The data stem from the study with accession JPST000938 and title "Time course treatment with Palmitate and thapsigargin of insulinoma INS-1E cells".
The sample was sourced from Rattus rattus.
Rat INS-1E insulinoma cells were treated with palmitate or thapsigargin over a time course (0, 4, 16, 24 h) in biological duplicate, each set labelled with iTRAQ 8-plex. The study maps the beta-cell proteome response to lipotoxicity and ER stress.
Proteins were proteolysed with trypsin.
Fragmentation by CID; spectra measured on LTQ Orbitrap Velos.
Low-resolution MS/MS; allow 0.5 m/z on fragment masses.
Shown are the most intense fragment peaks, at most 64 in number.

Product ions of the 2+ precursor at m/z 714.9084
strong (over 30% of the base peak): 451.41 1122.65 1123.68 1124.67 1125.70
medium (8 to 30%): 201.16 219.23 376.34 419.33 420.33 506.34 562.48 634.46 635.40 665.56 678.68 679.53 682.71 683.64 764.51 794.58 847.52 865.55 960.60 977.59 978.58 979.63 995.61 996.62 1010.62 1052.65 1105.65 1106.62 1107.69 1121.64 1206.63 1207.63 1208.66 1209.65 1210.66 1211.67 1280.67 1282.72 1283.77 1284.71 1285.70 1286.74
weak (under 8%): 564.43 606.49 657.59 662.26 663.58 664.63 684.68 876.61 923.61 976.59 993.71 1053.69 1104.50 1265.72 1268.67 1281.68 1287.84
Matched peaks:
b1	419.33
y1	451.41
b2	506.34
y2	564.43
b3	635.40
y3	665.56
b4	764.51
y4	794.58
b5-H2O	847.52
b5	865.55
y5	923.61
b6-H2O	960.60
b6	978.58
b6 13C	979.63
y6-NH3	993.71
y6	1010.62
ID: [iTRAQ8plex]-NSEETLK[iTRAQ8plex] (very strong, 99%)
Modified residues: an iTRAQ 8-plex tag on the N-terminus and an iTRAQ 8-plex tag on K7 | Molecular formula: C47[13C]14H105N15[15N]2O21 | Mass error: -4.1 ppm | Matched intensity: 23% | Backbone bonds with an ion: 6 of 6 | Protein match: Calcium/calmodulin-dependent protein kinase type IV (Camk4, P13234) | Position in protein: 436-442